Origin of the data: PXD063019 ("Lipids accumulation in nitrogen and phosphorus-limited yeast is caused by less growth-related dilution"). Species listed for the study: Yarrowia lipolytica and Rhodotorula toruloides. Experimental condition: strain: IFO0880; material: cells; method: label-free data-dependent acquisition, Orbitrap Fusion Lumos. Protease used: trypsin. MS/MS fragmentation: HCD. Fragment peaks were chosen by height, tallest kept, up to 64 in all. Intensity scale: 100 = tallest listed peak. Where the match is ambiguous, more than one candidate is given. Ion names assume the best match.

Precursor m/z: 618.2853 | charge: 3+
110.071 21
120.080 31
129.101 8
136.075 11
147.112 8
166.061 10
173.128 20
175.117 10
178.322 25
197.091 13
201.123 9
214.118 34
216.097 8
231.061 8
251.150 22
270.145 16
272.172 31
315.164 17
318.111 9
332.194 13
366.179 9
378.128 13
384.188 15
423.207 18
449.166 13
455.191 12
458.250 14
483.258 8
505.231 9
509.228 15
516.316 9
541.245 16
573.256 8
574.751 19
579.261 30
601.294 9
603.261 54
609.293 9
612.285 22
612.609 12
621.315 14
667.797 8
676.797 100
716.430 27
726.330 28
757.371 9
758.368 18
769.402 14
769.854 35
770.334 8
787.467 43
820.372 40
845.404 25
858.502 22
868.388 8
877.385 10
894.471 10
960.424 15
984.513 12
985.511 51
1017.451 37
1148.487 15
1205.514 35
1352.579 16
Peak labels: y1 175.12, y2 272.17, y3 458.25, y4 621.32, y5 758.37, y6 845.40, y6++ 423.21, y7 960.42, y8 1017.45, y8++ 509.23, y9 1148.49, y9++ 574.75, y10 1205.51, y10++ 603.26, y11 1352.58, y11++ 676.80, y12++ 726.33, y13++ 769.85, y14++ 820.37, y15++ 877.39, b2 214.12, b3 315.16, y11-H2O++ 667.80, y15-H2O++ 868.39, b2-NH3 197.09, b4-H2O 384.19, b5-H2O 483.26, prec-H2O+++ 612.29, prec-NH3+++ 612.61, internal NT 216.10, immonium H 110.07, immonium F 120.08, immonium Y 136.08
Top candidate: VNTSVFGMGDSHYWPR (confidence 99%)
Monoisotopic mass: 1851.8363 Da
Matched intensity: 61%
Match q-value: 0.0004
Neutral mass: 1851.834 Da
Stretches of unproven order: none